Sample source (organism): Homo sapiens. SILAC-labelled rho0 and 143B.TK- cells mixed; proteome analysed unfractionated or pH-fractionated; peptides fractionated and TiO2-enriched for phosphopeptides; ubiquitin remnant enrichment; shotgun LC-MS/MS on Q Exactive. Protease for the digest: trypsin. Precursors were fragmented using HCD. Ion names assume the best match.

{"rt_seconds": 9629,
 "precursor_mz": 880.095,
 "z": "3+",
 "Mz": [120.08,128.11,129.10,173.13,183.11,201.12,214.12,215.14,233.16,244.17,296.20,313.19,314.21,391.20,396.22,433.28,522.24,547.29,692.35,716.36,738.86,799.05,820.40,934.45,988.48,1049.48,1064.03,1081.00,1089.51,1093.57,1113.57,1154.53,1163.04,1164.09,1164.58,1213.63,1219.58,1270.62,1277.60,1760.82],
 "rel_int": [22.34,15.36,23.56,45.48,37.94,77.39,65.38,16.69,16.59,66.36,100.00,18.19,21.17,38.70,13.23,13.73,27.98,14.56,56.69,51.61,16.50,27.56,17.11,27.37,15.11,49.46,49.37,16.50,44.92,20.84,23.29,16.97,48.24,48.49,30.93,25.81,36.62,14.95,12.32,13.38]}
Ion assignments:
y2 +PK: 244.17
y3 +M[+15.9949]: 391.20
y4 +M: 522.24
y6 +GL: 692.35
y7 +Q: 820.40
y8 +N: 934.45
y9 +D: 1049.48
y11 +DI: 1277.60
y16: 1760.82
y18++ +SK: 988.48
y20++ +SD: 1089.51
y21++ +F: 1163.04
y22++ +L: 1219.58
b2 +VT: 201.12
b3 +L: 314.21
b14++: 738.86
y1-H2O: 129.10
y20-NH3++: 1081.00
y21-NH3++: 1154.53
b2-H2O: 183.11
b3-H2O: 296.20
a2: 173.13
TL internal: 215.14
SKP internal: 313.19
F immonium: 120.08
Sequence: VTLFSDSKPLGSEDIDNQGLMM[+15.9949]PK (prob. 95%)
Mods: oxidation on M22 | Theoretical neutral mass: 2637.2666 Da | Backbone bonds with an ion: 14 of 23 | Taxon: Homo sapiens | Measured neutral mass: 2637.263 Da | Residues whose order the peaks leave open: V1-T2, S5-D6, S7-K8, P9-E13, G19-L20, P23-K24